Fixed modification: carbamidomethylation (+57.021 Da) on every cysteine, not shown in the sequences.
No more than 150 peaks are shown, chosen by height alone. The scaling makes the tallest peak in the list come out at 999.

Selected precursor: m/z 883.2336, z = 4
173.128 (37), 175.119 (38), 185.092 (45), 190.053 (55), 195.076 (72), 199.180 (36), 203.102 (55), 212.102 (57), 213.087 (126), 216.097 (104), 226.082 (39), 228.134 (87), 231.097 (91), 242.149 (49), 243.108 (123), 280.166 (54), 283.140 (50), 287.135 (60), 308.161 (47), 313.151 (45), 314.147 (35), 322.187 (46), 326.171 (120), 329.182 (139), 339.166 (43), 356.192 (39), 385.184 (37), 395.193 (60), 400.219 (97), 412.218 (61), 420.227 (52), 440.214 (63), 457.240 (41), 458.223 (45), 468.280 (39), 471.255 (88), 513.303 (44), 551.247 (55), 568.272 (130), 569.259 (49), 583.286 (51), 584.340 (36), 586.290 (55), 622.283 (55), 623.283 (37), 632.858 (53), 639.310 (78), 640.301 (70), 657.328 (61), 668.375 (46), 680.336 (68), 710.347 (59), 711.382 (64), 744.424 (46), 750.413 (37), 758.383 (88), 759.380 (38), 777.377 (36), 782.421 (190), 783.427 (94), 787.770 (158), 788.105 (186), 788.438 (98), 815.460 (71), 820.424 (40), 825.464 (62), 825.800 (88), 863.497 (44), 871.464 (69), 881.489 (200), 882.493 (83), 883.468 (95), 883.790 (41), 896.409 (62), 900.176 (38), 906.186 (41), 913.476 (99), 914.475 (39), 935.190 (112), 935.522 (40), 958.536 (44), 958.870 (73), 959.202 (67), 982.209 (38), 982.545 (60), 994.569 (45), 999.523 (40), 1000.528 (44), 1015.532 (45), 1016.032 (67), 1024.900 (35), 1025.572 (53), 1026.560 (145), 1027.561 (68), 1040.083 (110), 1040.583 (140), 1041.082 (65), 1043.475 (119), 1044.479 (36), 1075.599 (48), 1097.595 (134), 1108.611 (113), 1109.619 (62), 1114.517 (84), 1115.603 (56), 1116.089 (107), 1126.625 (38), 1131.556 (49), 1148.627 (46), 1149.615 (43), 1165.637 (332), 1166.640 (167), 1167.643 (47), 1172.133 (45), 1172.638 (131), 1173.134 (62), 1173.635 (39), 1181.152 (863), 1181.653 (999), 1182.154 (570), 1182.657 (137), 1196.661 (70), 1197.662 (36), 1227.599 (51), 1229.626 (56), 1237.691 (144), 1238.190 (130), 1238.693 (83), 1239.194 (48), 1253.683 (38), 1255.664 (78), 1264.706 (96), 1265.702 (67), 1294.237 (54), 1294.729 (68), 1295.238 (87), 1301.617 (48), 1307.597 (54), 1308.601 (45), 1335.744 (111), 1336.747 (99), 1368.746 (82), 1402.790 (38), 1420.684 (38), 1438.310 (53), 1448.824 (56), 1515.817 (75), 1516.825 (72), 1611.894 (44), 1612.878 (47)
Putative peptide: ETLNQAASQLLPNAPKELYIAVGNLVAKYCLK [99%]
Modified residues: only the fixed ones; Error: +1.1 ppm; Bonds covered: 21 of 31; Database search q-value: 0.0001; Residues whose order the peaks leave open: E1-T2, L3-N4, A7-Q9, P12-N13, P15-L18, C30-K32
Peak annotations: y_3 420.23, y_4 583.29, y_5 711.38, y_5^2 356.19, y_6 782.42, y_7 881.49, y_8 994.57, y_9 1108.61, y_10 1165.64, y_11 1264.71, y_11^2 632.86, y_12 1335.74, y_12^2 668.38, y_13 1448.82, y_14 1611.89, y_18^2 1040.08, y_19^2 1075.60, y_21^2 1181.15, y_21^3 787.77, y_22^2 1237.69, y_22^3 825.46, y_23^2 1294.24, y_26^3 958.54, y_27^3 982.21, y_28^3 1024.90, b_2 231.10, b_4 458.22, y_21-NH3^2 1172.64, b_2-H2O 213.09, b_3-H2O 326.17, b_4-H2O 440.21, b_5-H2O 568.27, b_5-NH3 569.26, b_6-H2O 639.31, b_7-H2O 710.35, a_2 203.10, internal PN 212.10, internal SQ 216.10, internal LN 228.13, internal QL 242.15, internal NQ 243.11, internal PNA 283.14, internal ASQ 287.14, internal NQA 314.15, internal TLN 329.18, internal NQAA 385.18, internal ASQL 400.22, internal TLNQ 457.24, internal PKEL 468.28, internal PKELYI 744.42, y_6 iso1 783.43, y_21^3 iso1 788.11, y_21^3 iso2 788.44, y_22^3 iso1 825.80, y_7 iso1 882.49, y_26^3 iso1 958.87, y_26^3 iso2 959.20, y_27^3 iso1 982.55, y_18^2 iso1 1040.58, y_18^2 iso2 1041.08, y_9 iso1 1109.62, y_10 iso1 1166.64, y_10 iso2 1167.64, y_21-NH3^2 iso1 1173.13, y_21-NH3^2 iso2 1173.64, y_21^2 iso1 1181.65, y_21^2 iso2 1182.15, y_21^2 iso3 1182.66, y_22^2 iso1 1238.19, y_22^2 iso2 1238.69, y_22^2 iso3 1239.19, y_11 iso1 1265.70, y_23^2 iso1 1294.73, y_23^2 iso2 1295.24, y_12 iso1 1336.75

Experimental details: This one is from Drosophila melanogaster. Experimental condition: material: ovary; genotype: transgenic Zucchini-TurboID; treatment: bait: Zucchini-TurboID; extract: streptavidin-enriched biotinylated peptides. Digestion enzyme: trypsin. Instrument: Orbitrap Eclipse (fragmentation by HCD).